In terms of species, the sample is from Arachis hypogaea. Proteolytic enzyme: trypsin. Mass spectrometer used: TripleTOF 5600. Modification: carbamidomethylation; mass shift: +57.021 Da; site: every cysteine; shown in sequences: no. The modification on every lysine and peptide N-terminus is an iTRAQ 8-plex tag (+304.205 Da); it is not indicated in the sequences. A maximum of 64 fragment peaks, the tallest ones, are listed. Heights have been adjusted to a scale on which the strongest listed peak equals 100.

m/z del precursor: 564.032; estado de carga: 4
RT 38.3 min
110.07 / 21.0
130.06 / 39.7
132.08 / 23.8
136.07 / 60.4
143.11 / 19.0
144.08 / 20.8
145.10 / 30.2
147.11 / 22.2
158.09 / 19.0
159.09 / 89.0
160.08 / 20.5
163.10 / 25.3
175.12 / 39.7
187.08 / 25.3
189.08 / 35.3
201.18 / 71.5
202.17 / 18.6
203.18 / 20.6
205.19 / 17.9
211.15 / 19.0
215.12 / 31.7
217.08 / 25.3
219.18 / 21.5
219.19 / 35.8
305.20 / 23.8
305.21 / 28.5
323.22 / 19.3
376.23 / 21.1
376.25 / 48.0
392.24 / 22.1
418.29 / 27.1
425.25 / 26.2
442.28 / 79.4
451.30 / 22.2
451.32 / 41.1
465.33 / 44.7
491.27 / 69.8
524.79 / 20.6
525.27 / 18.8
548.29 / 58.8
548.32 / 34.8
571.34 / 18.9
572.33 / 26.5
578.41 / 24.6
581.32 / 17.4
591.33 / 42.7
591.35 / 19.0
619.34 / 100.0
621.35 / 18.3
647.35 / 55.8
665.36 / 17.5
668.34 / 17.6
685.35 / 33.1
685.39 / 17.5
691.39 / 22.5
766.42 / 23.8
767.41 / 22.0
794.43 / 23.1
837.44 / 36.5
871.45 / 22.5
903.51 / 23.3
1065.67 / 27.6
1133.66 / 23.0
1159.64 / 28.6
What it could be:
1. ADGAFAISEDTWNEPLGR	highly likely, 90%
PTMs: only the fixed ones
Formula: C92[13C]7H149N26[15N]O33
Theoretical neutral mass: 2252.1016 Da
Backbone bonds with an ion: 8 of 17
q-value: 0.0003
Precursor neutral mass: 2252.099 Da
Order taken from the database: F5-A6, I7-T11, W12-E14, P15-G17
Fragment ions:
110.07 / 21.0 = ?
130.06 / 39.7 = ?
132.08 / 23.8 = ?
136.07 / 60.4 = ?
143.11 / 19.0 = ?
144.08 / 20.8 = ?
145.10 / 30.2 = ?
147.11 / 22.2 = ?
158.09 / 19.0 = ?
159.09 / 89.0 = ?
160.08 / 20.5 = ?
163.10 / 25.3 = ?
175.12 / 39.7 = y1
187.08 / 25.3 = ?
189.08 / 35.3 = ?
201.18 / 71.5 = ?
202.17 / 18.6 = ?
203.18 / 20.6 = ?
205.19 / 17.9 = ?
211.15 / 19.0 = ?
215.12 / 31.7 = ?
217.08 / 25.3 = ?
219.18 / 21.5 = ?
219.19 / 35.8 = ?
305.20 / 23.8 = ?
305.21 / 28.5 = ?
323.22 / 19.3 = ?
376.23 / 21.1 = ?
376.25 / 48.0 = b1
392.24 / 22.1 = ?
418.29 / 27.1 = ?
425.25 / 26.2 = y4-NH3
442.28 / 79.4 = y4
451.30 / 22.2 = ?
451.32 / 41.1 = ?
465.33 / 44.7 = ?
491.27 / 69.8 = b2
524.79 / 20.6 = ?
525.27 / 18.8 = ?
548.29 / 58.8 = b3
548.32 / 34.8 = ?
571.34 / 18.9 = ?
572.33 / 26.5 = ?
578.41 / 24.6 = ?
581.32 / 17.4 = ?
591.33 / 42.7 = ?
591.35 / 19.0 = ?
619.34 / 100.0 = b4
621.35 / 18.3 = ?
647.35 / 55.8 = ?
665.36 / 17.5 = ?
668.34 / 17.6 = y6-NH3
685.35 / 33.1 = ?
685.39 / 17.5 = ?
691.39 / 22.5 = ?
766.42 / 23.8 = ?
767.41 / 22.0 = ?
794.43 / 23.1 = ?
837.44 / 36.5 = b6
871.45 / 22.5 = y7
903.51 / 23.3 = ?
1065.67 / 27.6 = ?
1133.66 / 23.0 = ?
1159.64 / 28.6 = ?